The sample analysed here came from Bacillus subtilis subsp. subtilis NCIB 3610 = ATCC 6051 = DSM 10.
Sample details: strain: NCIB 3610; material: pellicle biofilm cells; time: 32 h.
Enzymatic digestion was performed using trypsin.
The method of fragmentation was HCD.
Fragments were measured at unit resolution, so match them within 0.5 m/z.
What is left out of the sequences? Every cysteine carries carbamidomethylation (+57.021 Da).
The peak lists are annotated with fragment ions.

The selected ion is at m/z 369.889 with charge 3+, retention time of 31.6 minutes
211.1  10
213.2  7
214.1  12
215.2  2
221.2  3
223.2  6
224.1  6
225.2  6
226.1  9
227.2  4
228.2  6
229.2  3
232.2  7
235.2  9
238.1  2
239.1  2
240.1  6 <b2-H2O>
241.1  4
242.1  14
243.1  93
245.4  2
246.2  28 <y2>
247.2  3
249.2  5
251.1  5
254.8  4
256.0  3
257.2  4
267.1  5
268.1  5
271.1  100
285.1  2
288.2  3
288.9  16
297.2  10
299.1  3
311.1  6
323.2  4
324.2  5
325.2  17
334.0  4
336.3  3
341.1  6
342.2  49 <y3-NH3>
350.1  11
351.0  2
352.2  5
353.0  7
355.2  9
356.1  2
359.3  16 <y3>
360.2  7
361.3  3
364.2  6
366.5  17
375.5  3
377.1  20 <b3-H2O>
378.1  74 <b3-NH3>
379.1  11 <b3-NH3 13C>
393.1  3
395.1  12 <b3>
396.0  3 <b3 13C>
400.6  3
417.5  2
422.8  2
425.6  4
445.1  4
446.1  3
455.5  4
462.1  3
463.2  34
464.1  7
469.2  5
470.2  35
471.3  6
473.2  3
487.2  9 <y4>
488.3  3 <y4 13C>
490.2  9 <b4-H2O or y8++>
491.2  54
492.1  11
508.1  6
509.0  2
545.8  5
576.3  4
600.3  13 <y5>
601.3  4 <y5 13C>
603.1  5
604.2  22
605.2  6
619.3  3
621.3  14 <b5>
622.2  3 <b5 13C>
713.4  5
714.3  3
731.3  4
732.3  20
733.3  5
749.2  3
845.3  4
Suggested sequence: QEHILQIVK
Est. probability: 0.99
Modified residues: none; Calculated monoisotopic mass: 1106.6448 Da; Bonds covered: 5 of 8; Protein: Transcriptional repressor CcpN (ccpN, O34994); Location: 10-18; Protein's organism: Bacillus subtilis